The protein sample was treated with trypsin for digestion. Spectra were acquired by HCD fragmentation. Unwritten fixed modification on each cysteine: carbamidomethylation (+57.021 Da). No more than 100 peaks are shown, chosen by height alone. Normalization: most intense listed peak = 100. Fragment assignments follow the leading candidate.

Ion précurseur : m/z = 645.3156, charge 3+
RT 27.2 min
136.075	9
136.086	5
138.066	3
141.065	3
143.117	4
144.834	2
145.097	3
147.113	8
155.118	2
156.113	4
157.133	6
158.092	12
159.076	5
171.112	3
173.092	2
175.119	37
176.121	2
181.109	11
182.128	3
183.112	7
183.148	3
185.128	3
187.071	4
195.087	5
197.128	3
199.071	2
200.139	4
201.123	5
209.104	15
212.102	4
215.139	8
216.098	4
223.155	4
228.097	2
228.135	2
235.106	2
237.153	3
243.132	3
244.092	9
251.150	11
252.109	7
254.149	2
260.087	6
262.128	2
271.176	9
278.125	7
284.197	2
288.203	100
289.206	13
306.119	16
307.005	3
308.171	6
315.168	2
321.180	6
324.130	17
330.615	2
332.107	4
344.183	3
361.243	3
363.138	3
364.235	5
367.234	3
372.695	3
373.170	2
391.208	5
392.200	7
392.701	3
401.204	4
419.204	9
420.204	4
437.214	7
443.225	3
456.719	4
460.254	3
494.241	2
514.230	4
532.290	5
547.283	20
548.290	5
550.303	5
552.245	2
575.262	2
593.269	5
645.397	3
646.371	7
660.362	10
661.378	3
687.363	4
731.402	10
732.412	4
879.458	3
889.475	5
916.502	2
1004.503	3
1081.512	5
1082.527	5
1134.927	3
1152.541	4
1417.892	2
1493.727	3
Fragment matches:
* 145.097 = int(TA-CO)
* 157.133 = int(AI-CO)
* 158.092 = y1-NH3
* 159.076 = a2
* 173.092 = int(TA)
* 175.119 = y1
* 176.121 = y1 isotope
* 183.112 = int(IS-H2O)
* 185.128 = int(AI)
* 187.071 = b2
* 195.087 = int(GH)
* 201.123 = int(IS)
* 216.098 = int(NE-CO)
* 223.155 = int(HL-CO)
* 244.092 = int(NE)
* 251.150 = int(HL)
* 252.109 = int(HN)
* 260.087 = int(SGD)
* 271.176 = y2-NH3
* 288.203 = y2
* 289.206 = y2 isotope
* 306.119 = b3-H2O
* 308.171 = int(GHL)
* 324.130 = b3
* 344.183 = b6++
* 364.235 = int(HLL)
* 373.170 = int(ISGD)
* 392.200 = b7-H2O++
* 392.701 = b7-H2O++ isotope
* 401.204 = b7++
* 419.204 = b4-H2O
* 420.204 = b4-H2O isotope
* 437.214 = b4
* 443.225 = y4-NH3
* 456.719 = b8-H2O++
* 460.254 = y4
* 494.241 = y10-NH3++
* 514.230 = b9-H2O++
* 532.290 = b5-H2O
* 547.283 = y5
* 548.290 = y5 isotope
* 550.303 = b5
* 593.269 = b11-H2O++
* 660.362 = y6
* 687.363 = b6
* 731.402 = y7
* 889.475 = y9
* 1004.503 = y10
Plausible peptides:
  EGHLLHNEDGTAISGDIR (99%)
Error: -2.1 ppm; Explained intensity: 67%; Bonds covered: 14 of 17; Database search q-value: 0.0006; Neutral mass: 1932.925 Da; Order taken from the database: E1-G2, G10-T11, G15-D16